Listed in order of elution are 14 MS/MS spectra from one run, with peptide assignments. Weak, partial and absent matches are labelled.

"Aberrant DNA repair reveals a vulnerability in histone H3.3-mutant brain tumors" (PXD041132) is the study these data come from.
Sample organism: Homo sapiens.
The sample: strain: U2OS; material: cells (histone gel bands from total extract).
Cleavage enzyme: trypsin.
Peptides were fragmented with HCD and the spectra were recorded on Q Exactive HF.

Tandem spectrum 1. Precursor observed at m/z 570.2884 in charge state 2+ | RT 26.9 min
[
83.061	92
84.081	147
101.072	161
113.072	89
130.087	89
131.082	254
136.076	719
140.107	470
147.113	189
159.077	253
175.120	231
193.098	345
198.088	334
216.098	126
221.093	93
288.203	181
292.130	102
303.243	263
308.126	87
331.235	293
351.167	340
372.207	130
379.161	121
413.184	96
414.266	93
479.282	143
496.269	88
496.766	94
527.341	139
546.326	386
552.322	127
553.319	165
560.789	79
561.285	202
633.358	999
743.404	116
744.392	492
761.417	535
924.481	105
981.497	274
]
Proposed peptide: ASGYQSSQK[Propionyl]K
Certainty: 90%
Modified residues: propionylation on K9
Molecular formula: C48H78N14O18
Calculated mass: 1138.5619 Da
Precursor error: +0.3 ppm
Bond coverage: 7 of 9
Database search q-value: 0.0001
Matched peaks: {"y5": 633.36, "imm Y": 136.08, "y6": 761.42, "y6-NH3": 744.39, "y4": 546.33, "GY-CO internal": 193.10, "a4": 351.17, "b3-H2O": 198.09, "y2": 331.24, "y8": 981.50, "a2": 131.08, "b2": 159.08, "parent-H2O++": 561.29, "y1": 147.11, "imm Q": 101.07, "imm K-NH3": 84.08, "y6-H2O++": 372.21, "b3": 216.10, "b4": 379.16, "y6-H2O": 743.40, "y7": 924.48, "YQ internal": 292.13, "GY internal": 221.09, "y1-NH3": 130.09, "SGY internal": 308.13}

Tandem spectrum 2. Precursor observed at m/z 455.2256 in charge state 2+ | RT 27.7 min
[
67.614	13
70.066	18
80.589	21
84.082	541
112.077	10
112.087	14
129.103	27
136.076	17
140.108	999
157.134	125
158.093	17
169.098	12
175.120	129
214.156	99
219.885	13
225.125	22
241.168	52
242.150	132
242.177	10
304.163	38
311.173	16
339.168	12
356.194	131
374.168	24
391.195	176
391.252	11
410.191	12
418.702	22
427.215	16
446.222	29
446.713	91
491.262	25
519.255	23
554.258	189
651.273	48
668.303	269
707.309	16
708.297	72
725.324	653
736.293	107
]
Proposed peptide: K[Propionyl]GNYSER
Certainty: 50%
Other possibilities: [Propionyl]-KGNYSER (confidence 40%)
Matched peaks (top candidate): {"y6": 725.32, "y5": 668.30, "y4": 554.26, "y3": 391.20, "b2": 242.15, "b3": 356.19, "y1": 175.12, "a1": 157.13, "a2": 214.16, "parent-NH3++": 446.71, "y6-NH3": 708.30, "y5-NH3": 651.27, "y2": 304.16, "parent-H2O++": 446.22, "a4": 491.26, "y3-NH3": 374.17, "b4": 519.26, "b2-NH3": 225.13, "y1-NH3": 158.09, "imm Y": 136.08, "y6-H2O": 707.31, "imm R-NH3": 112.09, "b3-NH3": 339.17}

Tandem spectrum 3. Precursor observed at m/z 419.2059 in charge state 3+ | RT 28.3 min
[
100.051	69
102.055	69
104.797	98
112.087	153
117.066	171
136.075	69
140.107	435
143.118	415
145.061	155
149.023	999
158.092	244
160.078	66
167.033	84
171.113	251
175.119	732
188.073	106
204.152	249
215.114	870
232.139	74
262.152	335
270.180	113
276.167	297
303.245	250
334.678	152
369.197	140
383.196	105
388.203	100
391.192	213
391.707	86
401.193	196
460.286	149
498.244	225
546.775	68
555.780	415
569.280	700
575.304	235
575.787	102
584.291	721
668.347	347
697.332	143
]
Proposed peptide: SGSRYEK[Propionyl]ESR via the M+1 peak
Certainty: 90%
Modified residues: propionylation on K7
Molecular formula: C51H83N17O20
Calculated mass: 1253.6000 Da
Bond coverage: 5 of 9
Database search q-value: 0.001
Matched peaks: {"y1": 175.12, "y9++": 584.29, "y8++": 555.78, "y2": 262.15, "y1-NH3": 158.09, "y3": 391.19, "a2": 117.07, "b2": 145.06, "imm R-NH3": 112.09, "imm E": 102.06, "imm Y": 136.08, "y8-H2O++": 546.78}

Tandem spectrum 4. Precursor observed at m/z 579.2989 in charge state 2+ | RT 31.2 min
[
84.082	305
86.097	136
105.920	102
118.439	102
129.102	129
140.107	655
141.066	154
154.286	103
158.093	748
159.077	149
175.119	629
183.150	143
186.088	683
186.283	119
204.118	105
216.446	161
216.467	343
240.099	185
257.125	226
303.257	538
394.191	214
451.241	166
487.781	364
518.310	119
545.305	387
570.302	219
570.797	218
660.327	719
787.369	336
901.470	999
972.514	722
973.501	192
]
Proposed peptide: NAAGK[Propionyl]DGK[Propionyl]ER
Certainty: 85%
Modified residues: propionylation on K5 and propionylation on K8
Molecular formula: C47H80N16O18
Calculated mass: 1156.5837 Da
Precursor error: -0.3 ppm
Bond coverage: 5 of 9
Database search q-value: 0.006
Matched peaks: {"y7": 901.47, "a2": 158.09, "y8": 972.51, "y5": 660.33, "b2": 186.09, "y1": 175.12, "y4": 545.31, "b3": 257.13, "b3-NH3": 240.10, "y7++": 451.24}

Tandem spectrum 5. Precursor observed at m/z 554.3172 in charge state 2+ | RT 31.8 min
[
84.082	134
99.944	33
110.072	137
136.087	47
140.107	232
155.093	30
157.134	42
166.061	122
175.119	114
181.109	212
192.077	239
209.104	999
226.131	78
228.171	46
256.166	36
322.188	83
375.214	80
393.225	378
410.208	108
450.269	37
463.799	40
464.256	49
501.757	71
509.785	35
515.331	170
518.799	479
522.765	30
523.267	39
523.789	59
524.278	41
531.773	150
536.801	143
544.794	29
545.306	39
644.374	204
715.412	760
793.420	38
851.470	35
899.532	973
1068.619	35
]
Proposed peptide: AHK[Propionyl]AEGK[Propionyl]VR
Certainty: 90%
Modified residues: propionylation on K3 and propionylation on K7
Molecular formula: C48H82N16O14
Calculated mass: 1106.6196 Da
Precursor error: +0.2 ppm
Bond coverage: 6 of 8
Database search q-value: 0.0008
Matched peaks: {"b2": 209.10, "y7": 899.53, "y6": 715.41, "y8++": 518.80, "b3": 393.23, "a2": 181.11, "y5": 644.37, "y4": 515.33, "imm H": 110.07, "y1": 175.12, "HK[Propionyl] internal": 322.19, "b3-H2O": 375.21, "K[Propionyl]A-CO internal": 228.17, "y7++": 450.27, "K[Propionyl]A internal": 256.17}

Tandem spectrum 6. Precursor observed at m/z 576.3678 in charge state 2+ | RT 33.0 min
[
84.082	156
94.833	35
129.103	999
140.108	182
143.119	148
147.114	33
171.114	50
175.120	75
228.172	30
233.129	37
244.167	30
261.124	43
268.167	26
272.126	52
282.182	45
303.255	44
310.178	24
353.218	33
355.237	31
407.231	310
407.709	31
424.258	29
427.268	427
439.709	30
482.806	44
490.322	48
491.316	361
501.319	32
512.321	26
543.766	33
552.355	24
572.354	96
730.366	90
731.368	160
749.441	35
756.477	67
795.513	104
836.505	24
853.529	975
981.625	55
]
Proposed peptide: AVKPK[Propionyl]AAK[Propionyl]AR
Certainty: 90%
Modified residues: propionylation on K5 and propionylation on K8
Molecular formula: C52H94N16O13
Calculated mass: 1150.7186 Da
Precursor error: +2.1 ppm
Bond coverage: 6 of 9
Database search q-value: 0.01
Matched peaks: {"y7": 853.53, "y7++": 427.27, "y8++": 491.32, "imm K-NH3": 84.08, "a2": 143.12, "y5": 572.35, "y1": 175.12, "y6": 756.48, "y8": 981.63, "b2": 171.11, "b3-NH3": 282.18, "y8-NH3++": 482.81, "b7-NH3++": 353.22, "y4": 501.32, "VK internal": 228.17, "PK[Propionyl]AA internal": 424.26, "y7-NH3": 836.51}

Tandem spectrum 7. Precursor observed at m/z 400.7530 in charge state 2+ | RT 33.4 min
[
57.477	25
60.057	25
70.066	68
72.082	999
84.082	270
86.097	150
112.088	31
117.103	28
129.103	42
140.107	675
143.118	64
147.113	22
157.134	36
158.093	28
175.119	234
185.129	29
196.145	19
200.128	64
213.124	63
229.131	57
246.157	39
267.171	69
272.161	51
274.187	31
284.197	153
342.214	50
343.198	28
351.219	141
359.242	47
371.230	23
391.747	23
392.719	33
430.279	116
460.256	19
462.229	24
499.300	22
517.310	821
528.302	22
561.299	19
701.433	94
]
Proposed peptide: VK[Propionyl]SAIAR
Certainty: 90%
Modified residues: propionylation on K2
Molecular formula: C35H65N11O10
Calculated mass: 799.4916 Da
Precursor error: -0.2 ppm
Bond coverage: 6 of 6
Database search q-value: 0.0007
Matched peaks: {"imm V": 72.08, "y5": 517.31, "y1": 175.12, "b2": 284.20, "imm L/I": 86.10, "y6++": 351.22, "y4": 430.28, "y6": 701.43, "b2-NH3": 267.17, "b4-NH3++": 213.12, "y2-NH3": 229.13, "K[Propionyl]S internal": 272.16, "y3-NH3": 342.21, "y3": 359.24, "y2": 246.16, "AI-CO internal": 157.13, "imm R-NH3": 112.09, "AI internal": 185.13, "K[Propionyl]SA internal": 343.20, "y1-NH3": 158.09, "b3": 371.23, "parent-H2O++": 391.75, "y5-H2O": 499.30}

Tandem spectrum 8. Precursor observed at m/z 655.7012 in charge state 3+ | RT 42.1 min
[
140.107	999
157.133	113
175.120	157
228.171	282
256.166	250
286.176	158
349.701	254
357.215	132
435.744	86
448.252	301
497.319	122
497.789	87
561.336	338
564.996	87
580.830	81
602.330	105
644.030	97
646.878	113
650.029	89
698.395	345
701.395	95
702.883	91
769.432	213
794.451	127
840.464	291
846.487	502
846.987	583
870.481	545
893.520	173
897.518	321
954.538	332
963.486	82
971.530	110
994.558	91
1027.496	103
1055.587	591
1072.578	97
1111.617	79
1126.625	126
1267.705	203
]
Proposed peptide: TK[Propionyl]PRPSAVTTTAHLATTR
Certainty: 90%
Modified residues: propionylation on K2
Molecular formula: C84H145N27O27
Calculated mass: 1964.0803 Da
Precursor error: +0.7 ppm
Bond coverage: 10 of 17
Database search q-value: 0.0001
Matched peaks: {"y8": 870.48, "y6": 698.40, "y5": 561.34, "y4": 448.25, "y16++": 840.46, "y6++": 349.70, "y7": 769.43, "b12": 1267.71, "b8": 893.52, "b2": 286.18, "y1": 175.12, "b7": 794.45, "y9": 971.53, "y10": 1072.58, "b13++": 702.88, "parent-NH3+++": 650.03, "b9++": 497.79, "y8++": 435.74}

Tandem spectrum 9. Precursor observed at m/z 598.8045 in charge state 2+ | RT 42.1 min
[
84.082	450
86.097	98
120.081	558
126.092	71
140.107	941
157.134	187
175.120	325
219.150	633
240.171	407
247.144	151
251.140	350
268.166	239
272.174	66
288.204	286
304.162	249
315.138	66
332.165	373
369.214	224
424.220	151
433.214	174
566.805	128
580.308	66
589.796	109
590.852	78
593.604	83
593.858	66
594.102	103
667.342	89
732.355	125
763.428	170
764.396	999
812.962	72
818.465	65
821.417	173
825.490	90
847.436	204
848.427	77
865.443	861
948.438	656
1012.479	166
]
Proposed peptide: K[Propionyl]M[Oxidation]TPSYEIR
Certainty: 90%
Modified residues: propionylation on K1 and oxidation on M2
Molecular formula: C52H85N13O17S
Calculated mass: 1195.5907 Da
Precursor error: +3.1 ppm
Bond coverage: 7 of 8
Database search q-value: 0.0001
Matched peaks: {"y6": 764.40, "y7": 865.44, "b2": 332.17, "y1": 175.12, "y2": 288.20, "b2-CH4SO": 268.17, "b3-CH4SO": 369.21, "y7-H2O": 847.44, "a1": 157.13, "b3": 433.21, "y8": 1012.48, "y7-H2O++": 424.22, "parent-CH4SO++": 566.81, "parent-H2O++": 589.80, "imm L/I": 86.10, "y5": 667.34, "b2-NH3": 315.14, "y4": 580.31}

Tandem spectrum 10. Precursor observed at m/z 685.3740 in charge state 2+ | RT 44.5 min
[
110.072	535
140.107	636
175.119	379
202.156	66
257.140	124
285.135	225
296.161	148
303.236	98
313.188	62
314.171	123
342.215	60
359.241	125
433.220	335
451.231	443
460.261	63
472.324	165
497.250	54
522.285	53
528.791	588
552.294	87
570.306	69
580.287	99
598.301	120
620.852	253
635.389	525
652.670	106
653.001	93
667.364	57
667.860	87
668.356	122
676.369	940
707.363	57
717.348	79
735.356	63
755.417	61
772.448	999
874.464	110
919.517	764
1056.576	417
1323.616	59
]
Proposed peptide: EK[Propionyl]HFHYLK[Propionyl]R
Certainty: 90%
Modified residues: propionylation on K2 and propionylation on K8
Molecular formula: C65H96N18O15
Calculated mass: 1368.7303 Da
Precursor error: +2.3 ppm
Bond coverage: 8 of 8
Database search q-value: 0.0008
Matched peaks: {"y5": 772.45, "parent-H2O++": 676.37, "y6": 919.52, "y7++": 528.79, "imm H": 110.07, "y4": 635.39, "b3": 451.23, "y7": 1056.58, "y1": 175.12, "b3-H2O": 433.22, "y8++": 620.85, "HF internal": 285.14, "y3": 472.32, "b2-H2O": 296.16, "y2": 359.24, "HF-CO internal": 257.14, "b2": 314.17, "b4": 598.30, "b4-H2O": 580.29, "b5-H2O": 717.35, "a4": 570.31, "b5": 735.36, "y6++": 460.26, "y5-NH3": 755.42, "y2-NH3": 342.22, "a5": 707.36, "b7-H2O++": 497.25}

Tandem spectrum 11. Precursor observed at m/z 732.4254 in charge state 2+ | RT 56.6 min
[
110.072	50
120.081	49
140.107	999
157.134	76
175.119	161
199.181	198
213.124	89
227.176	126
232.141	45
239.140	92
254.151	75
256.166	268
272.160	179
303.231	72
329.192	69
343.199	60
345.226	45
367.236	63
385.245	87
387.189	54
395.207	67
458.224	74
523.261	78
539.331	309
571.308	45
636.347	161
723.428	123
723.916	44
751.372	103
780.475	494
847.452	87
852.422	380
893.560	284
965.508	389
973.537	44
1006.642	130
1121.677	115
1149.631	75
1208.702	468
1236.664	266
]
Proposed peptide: ILSK[Propionyl]LTDIQYGR via the M+1 peak
Certainty: 90%
Modified residues: propionylation on K4
Molecular formula: C66H111N17O20
Calculated mass: 1461.8191 Da
Bond coverage: 10 of 11
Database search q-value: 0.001
Matched peaks: {"y8": 965.51, "y7": 852.42, "y10": 1236.66, "a2": 199.18, "y5": 636.35, "y1": 175.12, "b2": 227.18, "y6": 751.37, "LSK[Propionyl] internal": 385.25, "y4": 523.26, "y9": 1149.63, "TDIQ internal": 458.22, "y3": 395.21, "LSK[Propionyl]-H2O internal": 367.24, "y2": 232.14}

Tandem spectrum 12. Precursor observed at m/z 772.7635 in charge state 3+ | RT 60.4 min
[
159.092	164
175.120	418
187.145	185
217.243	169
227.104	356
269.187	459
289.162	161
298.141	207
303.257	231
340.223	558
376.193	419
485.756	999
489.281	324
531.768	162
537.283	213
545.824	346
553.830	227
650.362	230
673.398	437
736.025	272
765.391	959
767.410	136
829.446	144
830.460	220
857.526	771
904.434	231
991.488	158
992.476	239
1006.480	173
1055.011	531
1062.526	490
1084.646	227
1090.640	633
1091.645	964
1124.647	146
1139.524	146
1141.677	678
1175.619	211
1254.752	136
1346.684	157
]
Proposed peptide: HSIAQLDPEALGNIK[Propionyl]K[Propionyl]LSNR
Certainty: 90%
Modified residues: propionylation on K15 and propionylation on K16
Molecular formula: C101H170N30O32
Calculated mass: 2315.2597 Da
Precursor error: +3.9 ppm
Bond coverage: 14 of 19
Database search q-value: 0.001
Matched peaks: {"b7": 765.39, "y6": 857.53, "y9": 1141.68, "b10": 1062.53, "y5": 673.40, "y3": 376.19, "y1": 175.12, "PE internal": 227.10, "y4": 489.28, "b6": 650.36, "y8": 1084.65, "b5": 537.28, "b11": 1175.62, "PEA internal": 298.14, "b10++": 531.77, "y2": 289.16, "b9": 991.49, "b13": 1346.68, "y9-NH3": 1124.65, "y10": 1254.75}

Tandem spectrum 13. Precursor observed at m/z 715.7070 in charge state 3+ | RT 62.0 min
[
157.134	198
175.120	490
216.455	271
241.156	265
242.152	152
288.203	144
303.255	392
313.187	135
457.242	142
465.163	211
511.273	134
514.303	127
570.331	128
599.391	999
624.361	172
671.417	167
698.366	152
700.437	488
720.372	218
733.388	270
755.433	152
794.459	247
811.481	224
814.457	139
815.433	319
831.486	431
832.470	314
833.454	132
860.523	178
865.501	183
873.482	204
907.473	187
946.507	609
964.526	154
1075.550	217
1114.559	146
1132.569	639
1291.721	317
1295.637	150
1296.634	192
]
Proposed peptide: K[Propionyl]GNTLYVYGEDM[Oxidation]TPTLLR via the M+2 peak
Certainty: 30%
Other possibilities: [Propionyl]-KGNTLYVYGEDM[Oxidation]TPTLLR via the M+2 peak (confidence 10%)
Matched peaks (top candidate): {"y5": 599.39, "y1": 175.12, "y6": 700.44, "b7-NH3": 815.43, "b7": 832.47, "b6": 733.39, "YGED internal": 465.16, "a1": 157.13, "b11": 1296.63, "b2": 242.15, "y2": 288.20, "b4": 457.24, "b7-H2O": 814.46, "b5": 570.33}

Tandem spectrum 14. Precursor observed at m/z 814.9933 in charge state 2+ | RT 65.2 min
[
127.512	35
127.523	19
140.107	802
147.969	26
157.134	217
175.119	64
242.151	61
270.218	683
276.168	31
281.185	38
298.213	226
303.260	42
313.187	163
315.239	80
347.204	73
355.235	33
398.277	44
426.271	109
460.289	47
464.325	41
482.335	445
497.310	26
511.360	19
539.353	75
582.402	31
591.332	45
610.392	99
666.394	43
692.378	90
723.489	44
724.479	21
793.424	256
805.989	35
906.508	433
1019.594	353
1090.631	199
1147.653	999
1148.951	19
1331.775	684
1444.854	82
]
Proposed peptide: K[Propionyl]LK[Propionyl]GAILTTMLATR
Certainty: 85%
Modified residues: propionylation on K1 and propionylation on K3
Molecular formula: C73H133N19O20S
Calculated mass: 1627.9695 Da
Precursor error: +1.6 ppm
Bond coverage: 13 of 13
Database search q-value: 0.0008
Matched peaks: {"y11": 1147.65, "y12": 1331.78, "a2": 270.22, "b3": 482.34, "y8": 906.51, "y9": 1019.59, "y7": 793.42, "b2": 298.21, "a1": 157.13, "y10": 1090.63, "K[Propionyl]GA internal": 313.19, "LK[Propionyl]GA internal": 426.27, "b5": 610.39, "y6": 692.38, "y13": 1444.85, "b4": 539.35, "y3": 347.20, "y1": 175.12, "K[Propionyl]G internal": 242.15, "y4": 460.29, "y5": 591.33, "y12++": 666.39, "b3-H2O": 464.33, "b2-NH3": 281.19, "parent-H2O++": 805.99, "LK[Propionyl]G internal": 355.24, "y2": 276.17, "a5": 582.40, "a4": 511.36}